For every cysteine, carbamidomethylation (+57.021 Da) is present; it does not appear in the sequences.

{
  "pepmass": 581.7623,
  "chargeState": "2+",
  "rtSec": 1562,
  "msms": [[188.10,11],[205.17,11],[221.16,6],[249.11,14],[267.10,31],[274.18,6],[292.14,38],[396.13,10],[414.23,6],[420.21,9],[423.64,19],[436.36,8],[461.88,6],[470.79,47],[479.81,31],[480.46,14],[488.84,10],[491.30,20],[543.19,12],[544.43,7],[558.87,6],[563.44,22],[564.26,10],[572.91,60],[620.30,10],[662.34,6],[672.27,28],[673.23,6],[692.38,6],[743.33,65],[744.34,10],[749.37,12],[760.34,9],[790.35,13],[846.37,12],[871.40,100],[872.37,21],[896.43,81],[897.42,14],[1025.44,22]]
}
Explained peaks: 188.10 is y1-NH3 | 205.17 is y1 | 249.11 is b2-H2O | 267.10 is b2 | 274.18 is y2-H2O | 292.14 is y2 | 396.13 is b3-H2O | 414.23 is b3 | 420.21 is y3 | 436.36 is b7++ | 479.81 is b8++ | 491.30 is y4 | 543.19 is b4 | 572.91 is prec-H2O++ | 620.30 is y5 | 672.27 is b5 | 673.23 is b5 iso1 | 743.33 is b6 | 744.34 is b6 iso1 | 749.37 is y6 | 871.40 is b7 | 872.37 is b7 iso1 | 896.43 is y7 | 897.42 is y7 iso1 | 1025.44 is y8
Top candidate: HEFEEAKSW
P(correct): 99%
Runners-up: -
Calculated mass: 1161.5091 Da | Matched intensity: 77% | Backbone bonds with an ion: 8 of 8 | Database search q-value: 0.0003 | Source protein: Mannosyl-oligosaccharide 1,2-alpha-mannosidase IA (MAN1A1, P33908) | Protein positions: 255-263 | Species: Homo sapiens | Cleavage: one end was not made by the enzyme | Stretches of unproven order: none

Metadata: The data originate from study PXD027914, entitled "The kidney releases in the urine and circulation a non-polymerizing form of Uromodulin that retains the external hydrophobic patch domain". Biological source: Homo sapiens. Sample details: method: Orbitrap Fusion Lumos, chymotrypsin digest, CID. Peptides were generated by digestion with chymotrypsin. MS2 fragmentation method: CID. Fragment masses are of low resolution, good to about 0.5 m/z.